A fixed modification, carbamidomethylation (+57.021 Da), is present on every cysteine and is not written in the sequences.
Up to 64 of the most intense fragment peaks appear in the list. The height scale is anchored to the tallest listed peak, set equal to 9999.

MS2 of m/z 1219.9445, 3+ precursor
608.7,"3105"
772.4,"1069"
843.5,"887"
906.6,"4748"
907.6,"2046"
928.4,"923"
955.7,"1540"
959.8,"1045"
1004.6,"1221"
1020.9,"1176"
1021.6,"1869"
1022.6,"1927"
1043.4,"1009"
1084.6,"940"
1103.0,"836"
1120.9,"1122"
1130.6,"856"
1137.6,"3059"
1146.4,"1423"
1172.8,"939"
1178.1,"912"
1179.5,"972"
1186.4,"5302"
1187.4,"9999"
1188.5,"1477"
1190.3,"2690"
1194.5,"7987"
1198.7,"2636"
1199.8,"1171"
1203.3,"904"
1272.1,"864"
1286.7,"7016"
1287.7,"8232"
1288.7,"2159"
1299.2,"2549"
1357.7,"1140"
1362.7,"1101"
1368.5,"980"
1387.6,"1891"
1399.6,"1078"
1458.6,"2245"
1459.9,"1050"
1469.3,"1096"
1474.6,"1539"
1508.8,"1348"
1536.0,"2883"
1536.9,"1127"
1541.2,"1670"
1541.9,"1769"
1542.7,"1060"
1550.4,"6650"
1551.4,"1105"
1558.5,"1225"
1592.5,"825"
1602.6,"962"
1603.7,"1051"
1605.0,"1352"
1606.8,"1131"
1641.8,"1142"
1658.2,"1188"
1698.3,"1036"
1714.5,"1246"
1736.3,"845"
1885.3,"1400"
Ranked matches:
1) LFDAIPSPYDNQIQAENANNGVAPPDLSYVVLGR, probability 90%
Modified residues: none
Elemental formula: C163H249N43O53
Calculated mass: 3656.8111 Da
Precursor mass error: +0.2 ppm
Matched intensity: 27%
Bond coverage: 9 of 33
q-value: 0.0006
Neutral mass: 3656.812 Da
Residues whose order the peaks leave open: L1-D3, I5-I13, Q14-E16, N17-V22, L27-Y29, V30-R34
Ions assigned: 608.7 y(11)++, 906.6 y(8), 907.6 y(8) isotope, 928.4 y(18)++, 1004.6 b(9) or y(9)-NH3, 1021.6 y(9), 1186.4 b(22)++, 1198.7 y(11)-NH3, 1199.8 y(11)-NH3 isotope, 1286.7 y(12), 1474.6 b(13), 1558.5 b(29)++, 1606.8 y(30)++, 1641.8 y(31)++

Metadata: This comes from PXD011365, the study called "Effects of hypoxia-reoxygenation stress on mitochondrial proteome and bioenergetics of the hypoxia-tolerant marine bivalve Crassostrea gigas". Taxonomy: Magallana gigas. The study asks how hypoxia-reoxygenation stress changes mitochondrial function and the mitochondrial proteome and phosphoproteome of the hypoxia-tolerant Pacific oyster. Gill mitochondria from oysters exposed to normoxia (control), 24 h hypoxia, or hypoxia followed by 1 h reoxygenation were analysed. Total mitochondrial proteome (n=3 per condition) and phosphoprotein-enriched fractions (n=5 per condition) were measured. Conditions of this sample: material: gill mitochondria; extract: phosphoprotein-enriched mitochondrial proteins. The sample was digested using trypsin. Fragment masses are of low resolution, good to about 0.5 m/z.